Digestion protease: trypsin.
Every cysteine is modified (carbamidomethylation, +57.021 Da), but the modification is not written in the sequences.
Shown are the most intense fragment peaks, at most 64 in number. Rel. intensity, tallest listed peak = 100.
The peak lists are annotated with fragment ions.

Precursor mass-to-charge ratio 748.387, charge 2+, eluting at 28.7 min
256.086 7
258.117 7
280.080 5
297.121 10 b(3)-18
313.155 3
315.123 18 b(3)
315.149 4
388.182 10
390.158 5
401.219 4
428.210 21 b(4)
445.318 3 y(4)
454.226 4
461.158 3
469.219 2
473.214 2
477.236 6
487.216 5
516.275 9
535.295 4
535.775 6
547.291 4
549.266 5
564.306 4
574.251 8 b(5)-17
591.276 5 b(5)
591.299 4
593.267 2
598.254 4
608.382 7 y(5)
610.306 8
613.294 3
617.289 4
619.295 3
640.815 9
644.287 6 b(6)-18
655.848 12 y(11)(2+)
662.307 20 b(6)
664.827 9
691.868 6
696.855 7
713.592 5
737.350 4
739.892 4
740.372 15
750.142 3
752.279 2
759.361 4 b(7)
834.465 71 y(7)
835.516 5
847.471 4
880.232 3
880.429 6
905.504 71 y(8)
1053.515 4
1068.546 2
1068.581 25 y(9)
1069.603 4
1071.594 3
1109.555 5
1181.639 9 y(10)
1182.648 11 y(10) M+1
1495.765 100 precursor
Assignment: NAEIYAPEYLGKK
Probability: 0.99
Other possibilities: none in contention
PTMs: none
Theoretical neutral mass: 1494.7718 Da
Share of listed intensity explained: 64%
Observed mass: 1494.759 Da